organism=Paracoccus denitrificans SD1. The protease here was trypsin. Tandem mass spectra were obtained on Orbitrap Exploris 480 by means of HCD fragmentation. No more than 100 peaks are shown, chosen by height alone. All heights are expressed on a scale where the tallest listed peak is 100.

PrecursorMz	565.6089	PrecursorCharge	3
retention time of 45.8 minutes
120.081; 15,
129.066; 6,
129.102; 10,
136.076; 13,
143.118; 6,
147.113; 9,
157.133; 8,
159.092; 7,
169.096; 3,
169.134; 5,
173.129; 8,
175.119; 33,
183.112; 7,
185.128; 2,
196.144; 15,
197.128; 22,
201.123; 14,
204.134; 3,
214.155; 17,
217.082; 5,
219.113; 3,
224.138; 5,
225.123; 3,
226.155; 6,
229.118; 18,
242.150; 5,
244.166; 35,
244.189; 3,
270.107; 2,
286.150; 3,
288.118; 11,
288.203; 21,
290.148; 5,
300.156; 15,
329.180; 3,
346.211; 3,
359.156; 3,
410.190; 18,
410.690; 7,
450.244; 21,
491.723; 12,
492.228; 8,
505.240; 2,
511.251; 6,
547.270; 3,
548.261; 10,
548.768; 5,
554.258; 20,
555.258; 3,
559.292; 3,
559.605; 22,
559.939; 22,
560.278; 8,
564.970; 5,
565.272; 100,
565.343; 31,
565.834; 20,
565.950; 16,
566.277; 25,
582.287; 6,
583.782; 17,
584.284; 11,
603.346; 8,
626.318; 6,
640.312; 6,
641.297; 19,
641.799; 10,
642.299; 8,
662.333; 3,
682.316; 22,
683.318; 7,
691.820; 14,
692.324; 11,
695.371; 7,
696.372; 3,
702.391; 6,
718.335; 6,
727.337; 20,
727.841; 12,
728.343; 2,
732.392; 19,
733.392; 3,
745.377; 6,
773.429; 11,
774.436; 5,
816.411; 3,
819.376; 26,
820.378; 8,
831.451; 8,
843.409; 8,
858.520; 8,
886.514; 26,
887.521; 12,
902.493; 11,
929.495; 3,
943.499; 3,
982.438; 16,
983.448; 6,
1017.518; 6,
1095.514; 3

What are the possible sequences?
- QLATDALYHQYTDR (almost certain, 99%)

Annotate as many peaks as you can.
136.076  Y immonium
157.133  internal LA-CO
175.119  y1
185.128  internal LA
214.155  a2
217.082  internal TD
224.138  b2-H2O
225.123  b2-NH3
242.150  b2
270.107  internal ATD-H2O
288.118  internal ATD
290.148  y2
300.156  internal DAL
359.156  internal ATDA
410.190  y6^2
410.690  y6^2 isotope
491.723  y7^2
492.228  y7^2 isotope
511.251  b5-H2O
548.261  y8^2
548.768  y8^2 isotope
554.258  y4
555.258  y4 isotope
559.605  prec-H2O^3
559.939  prec-H2O^3 isotope
560.278  prec-H2O^3 2nd isotope
582.287  b6-H2O
583.782  y9^2
584.284  y9^2 isotope
641.297  y10^2
641.799  y10^2 isotope
642.299  y10^2 2nd isotope
682.316  y5
683.318  y5 isotope
691.820  y11^2
692.324  y11^2 isotope
695.371  b7-H2O
696.372  b7-H2O isotope
718.335  y12-H2O^2
727.337  y12^2
727.841  y12^2 isotope
728.343  y12^2 2nd isotope
819.376  y6
820.378  y6 isotope
982.438  y7
983.448  y7 isotope
1095.514  y8

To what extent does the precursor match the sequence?
The calculated m/z comes out at 565.6093, for an error of -0.7 ppm.

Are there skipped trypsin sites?
None present.

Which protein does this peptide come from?
tRNA uridine 5-carboxymethylaminomethyl modification enzyme MnmG (mnmG, A1AXX7), residues 533 to 546.